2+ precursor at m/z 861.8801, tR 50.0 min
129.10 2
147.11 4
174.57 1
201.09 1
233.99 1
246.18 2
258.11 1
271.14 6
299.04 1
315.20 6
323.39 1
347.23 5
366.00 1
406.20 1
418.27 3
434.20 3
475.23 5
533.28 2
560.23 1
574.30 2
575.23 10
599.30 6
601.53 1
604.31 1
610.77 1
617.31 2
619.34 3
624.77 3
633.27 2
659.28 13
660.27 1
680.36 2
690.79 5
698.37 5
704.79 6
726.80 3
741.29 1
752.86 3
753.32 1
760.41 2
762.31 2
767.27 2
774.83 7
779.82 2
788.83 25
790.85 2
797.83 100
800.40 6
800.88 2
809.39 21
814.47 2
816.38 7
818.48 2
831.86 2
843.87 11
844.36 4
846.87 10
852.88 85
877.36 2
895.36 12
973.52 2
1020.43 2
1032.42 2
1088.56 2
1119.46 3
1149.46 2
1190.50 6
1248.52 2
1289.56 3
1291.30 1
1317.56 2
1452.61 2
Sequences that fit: {"AAQYVASHPGEVC(+57.02)PAK + a calcium ion in place of two protons (+37.947 Da) (site open)": "90%"}
Taxon: Escherichia coli
Observed mass: 1721.746 Da
Ion assignments:
129.10: y1-H2O+
147.11: y1+
271.14: b3+
315.20: y3+
434.20: b4+
475.23: y4+
533.28: b5+
560.23: y10++
574.30: y5+
575.23: b11++
604.31: b6+
624.77: b12++
704.79: b13++
726.80: y13++
741.29: y6+
753.32: b14++
779.82: b15-H2O++
788.83: b15++
790.85: y14++
852.88: p-H2O++
877.36: y8-H2O+
895.36: y8+
1032.42: y9+
1119.46: y10+
1149.46: b11+
1190.50: y11+
1248.52: b12+
1289.56: y12+
1452.61: y13+

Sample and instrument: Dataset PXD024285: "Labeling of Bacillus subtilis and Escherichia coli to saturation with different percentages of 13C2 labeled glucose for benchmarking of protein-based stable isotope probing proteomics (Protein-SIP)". Organisms in this study: Escherichia coli and Bacillus subtilis subsp. subtilis 6051-HGW. Sample details: strain: K12; material: cells; medium: M9 minimal medium with glucose; treatment: glucose-2-13C labeling; dose: 0% 13C2 glucose (natural abundance). Protein digestion was performed with trypsin. Precursors were fragmented using HCD; instrument: Q Exactive Plus.